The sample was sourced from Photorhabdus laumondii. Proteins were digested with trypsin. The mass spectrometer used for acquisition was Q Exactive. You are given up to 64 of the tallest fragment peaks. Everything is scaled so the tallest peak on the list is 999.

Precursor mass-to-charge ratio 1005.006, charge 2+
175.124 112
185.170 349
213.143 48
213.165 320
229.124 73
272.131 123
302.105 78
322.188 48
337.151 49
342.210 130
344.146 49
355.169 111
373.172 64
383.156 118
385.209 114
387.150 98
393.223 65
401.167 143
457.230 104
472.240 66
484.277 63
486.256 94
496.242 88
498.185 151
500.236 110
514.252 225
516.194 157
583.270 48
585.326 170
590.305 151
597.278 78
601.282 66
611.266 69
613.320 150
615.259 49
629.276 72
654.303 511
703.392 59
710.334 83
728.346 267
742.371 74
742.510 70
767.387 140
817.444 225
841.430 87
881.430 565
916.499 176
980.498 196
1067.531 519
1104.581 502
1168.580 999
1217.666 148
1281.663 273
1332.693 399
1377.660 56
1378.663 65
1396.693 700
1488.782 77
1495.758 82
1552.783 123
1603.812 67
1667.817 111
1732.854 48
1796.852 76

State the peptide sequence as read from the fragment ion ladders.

Neutral mass 2007.997 Da (precursor m/z 1005.006, 2+).

y series read C-terminus first; origin at water plus a proton (19.018):
y2 322.188: +303.170 = possibly F + R
y3 393.223: +71.035 = A
y5 597.278: +204.055 = possibly G + M(+15.99)
y6 654.303: +57.025 = G
y7 767.387: +113.084 = L/I
y8 881.430: +114.043 = N
y9 980.498: +99.068 = V
y10 1067.531: +87.033 = S
y11 1168.580: +101.049 = T
y12 1281.663: +113.083 = L/I
y13 1396.693: +115.030 = D
y14 1495.758: +99.065 = V
y15 1552.783: +57.025 = G
y16 1667.817: +115.034 = D
y17 1796.852: +129.035 = E
Delta (MH+ - last y): 212.15 = possibly L/I + V

b ions: N-terminus first, starting mass one proton (1.007):
b(n) 457.230: +456.223 = unidentified residues
b(n) 514.252: +57.022 = G
b(n) 613.320: +99.068 = V
b(n) 728.346: +115.026 = D
b(n) 841.430: +113.084 = L/I

The steps fix [gap 212.15]EDGVDLTSVNLG[gap 204.055]A[gap 303.170], where a mass stands for residues that they leave open. I and L are not distinguished.

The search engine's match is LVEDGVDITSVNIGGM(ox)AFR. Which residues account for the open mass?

212.15 = LV (calculated 212.152)
204.055 = GM(ox) (calculated 204.057)
303.170 = FR (calculated 303.170)
Its calculated mass is 2007.994 Da, and the precursor gives 2007.997.

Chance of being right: 0.99
Peak assignments:
322.188  y2
393.223  y3
597.278  y5
654.303  y6
767.387  y7
881.430  y8
980.498  y9
1067.531  y10
1168.580  y11
1281.663  y12
1396.693  y13
1495.758  y14
1552.783  y15
1667.817  y16
1796.852  y17
457.230  b4
514.252  b5
613.320  b6
728.346  b7
841.430  b8
590.305  y6-CH4SO
703.392  y7-CH4SO
817.444  y8-CH4SO
916.499  y9-CH4SO
1104.581  y11-CH4SO
1217.666  y12-CH4SO
1332.693  y13-CH4SO
1488.782  y15-CH4SO
1603.812  y16-CH4SO
1732.854  y17-CH4SO
496.242  b5-H2O
710.334  b7-H2O
486.256  a5
585.326  a6
344.146  VED internal
385.209  GVDI internal
387.150  DGVD internal
401.167  VEDG internal